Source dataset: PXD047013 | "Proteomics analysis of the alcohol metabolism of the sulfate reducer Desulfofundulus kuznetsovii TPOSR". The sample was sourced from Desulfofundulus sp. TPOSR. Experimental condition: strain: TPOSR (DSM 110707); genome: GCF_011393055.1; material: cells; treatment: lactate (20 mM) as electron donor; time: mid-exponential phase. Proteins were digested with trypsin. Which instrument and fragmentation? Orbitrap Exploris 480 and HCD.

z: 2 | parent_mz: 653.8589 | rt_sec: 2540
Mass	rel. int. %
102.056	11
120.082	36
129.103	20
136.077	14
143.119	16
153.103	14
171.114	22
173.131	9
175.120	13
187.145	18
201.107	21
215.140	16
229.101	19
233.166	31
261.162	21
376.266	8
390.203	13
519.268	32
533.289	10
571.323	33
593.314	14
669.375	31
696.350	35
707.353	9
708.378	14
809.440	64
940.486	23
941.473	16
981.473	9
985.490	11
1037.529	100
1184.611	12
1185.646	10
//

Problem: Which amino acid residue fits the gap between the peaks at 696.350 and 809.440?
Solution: Taking the difference yields 113.090, in agreement with leucine or isoleucine (L/I), residue mass 113.084.

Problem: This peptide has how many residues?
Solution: Number of residues: 11.

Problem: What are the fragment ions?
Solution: 175.120 (y(1)), 533.289 (y(4)), 696.350 (y(5)), 809.440 (y(6)), 940.486 (y(7)), 1037.529 (y(8)), 519.268 (y(8)^2+), 171.114 (b(2)), 153.103 (b(2)-H2O), 143.119 (a(2)), 201.107 (internal PM-CO), 229.101 (internal PM), 136.077 (immonium Y)

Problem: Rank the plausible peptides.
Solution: GLVPMLYLNMR
Match probability: 99%

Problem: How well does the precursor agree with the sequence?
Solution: theoretical_mz=653.8541; error=+7.3 ppm.